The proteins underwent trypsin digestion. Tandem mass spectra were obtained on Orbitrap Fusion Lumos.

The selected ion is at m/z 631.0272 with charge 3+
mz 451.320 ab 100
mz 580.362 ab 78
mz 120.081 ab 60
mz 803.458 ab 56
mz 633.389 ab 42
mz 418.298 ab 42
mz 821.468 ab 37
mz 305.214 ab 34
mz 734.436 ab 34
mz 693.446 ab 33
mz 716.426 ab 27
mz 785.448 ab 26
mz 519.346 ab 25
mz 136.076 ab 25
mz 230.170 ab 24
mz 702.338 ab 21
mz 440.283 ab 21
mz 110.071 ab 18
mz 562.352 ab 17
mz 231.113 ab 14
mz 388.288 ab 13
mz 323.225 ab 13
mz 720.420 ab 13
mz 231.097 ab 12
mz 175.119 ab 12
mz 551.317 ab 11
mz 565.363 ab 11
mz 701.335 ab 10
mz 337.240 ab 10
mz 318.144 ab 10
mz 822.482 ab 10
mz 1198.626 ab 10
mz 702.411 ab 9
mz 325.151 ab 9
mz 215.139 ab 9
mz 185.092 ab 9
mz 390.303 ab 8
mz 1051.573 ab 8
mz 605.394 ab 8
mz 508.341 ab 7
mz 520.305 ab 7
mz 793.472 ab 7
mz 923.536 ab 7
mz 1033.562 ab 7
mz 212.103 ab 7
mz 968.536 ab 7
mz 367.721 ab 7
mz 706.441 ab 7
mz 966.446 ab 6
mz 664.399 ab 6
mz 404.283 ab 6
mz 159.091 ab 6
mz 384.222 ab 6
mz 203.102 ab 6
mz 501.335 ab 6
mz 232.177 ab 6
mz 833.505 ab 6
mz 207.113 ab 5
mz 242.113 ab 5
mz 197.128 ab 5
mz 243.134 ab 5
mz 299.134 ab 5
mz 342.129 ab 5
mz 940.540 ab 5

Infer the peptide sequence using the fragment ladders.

For precursor m/z 631.0272 and charge 3+: neutral mass 1890.060 Da.

y ions, from the C-terminus, starting at water plus a proton (19.018):
y1 451.320: +432.302 = K(+304.21)
y2 580.362: +129.042 = E
y3 693.446: +113.084 = L/I
y4 822.482: +129.036 = E
y5 923.536: +101.054 = T
Step from the last y ion to MH+: 967.53 = a stretch that the mass alone does not identify

From the N-terminus, the b series, with one proton (1.007) as its origin:
b1 418.298: +417.291 = L/I with the terminal +304.21
b2 519.346: +101.048 = T
b3 633.389: +114.043 = N
b4 734.436: +101.047 = T
b5 821.468: +87.032 = S
b6 968.536: +147.068 = F
b8 1198.626: +230.090 = a mass that would fit E + T, or M + V
Going from the last b ion to the whole peptide (MH+ minus water): 674.43 = a stretch that the mass alone does not identify

Peptide: [TMTpro]-LTNTSFTEIEK[TMTpro] | calculated mass: 1890.060 Da. The steps do not tell L from I, so the letters chosen there are not shown by the ladders.

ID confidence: 99%
Assignments: 120.081 -> Imm-F | 203.102 -> int(TE-CO) | 215.139 -> int(EI-CO) | 231.097 -> int(TE) | 243.134 -> int(EI) | 305.214 -> cleaved tag | 390.303 -> a1 | 418.298 -> b1 | 451.320 -> y1 | 501.335 -> b2-H2O | 519.346 -> b2 | 562.352 -> y2-H2O | 580.362 -> y2 | 605.394 -> a3 | 633.389 -> b3 | 693.446 -> y3 | 706.441 -> a4 | 716.426 -> b4-H2O | 734.436 -> b4 | 793.472 -> a5 | 803.458 -> b5-H2O | 821.468 -> b5 | 822.482 -> y4 | 923.536 -> y5 | 940.540 -> a6 | 968.536 -> b6 | 1051.573 -> b7-H2O | 1198.626 -> b8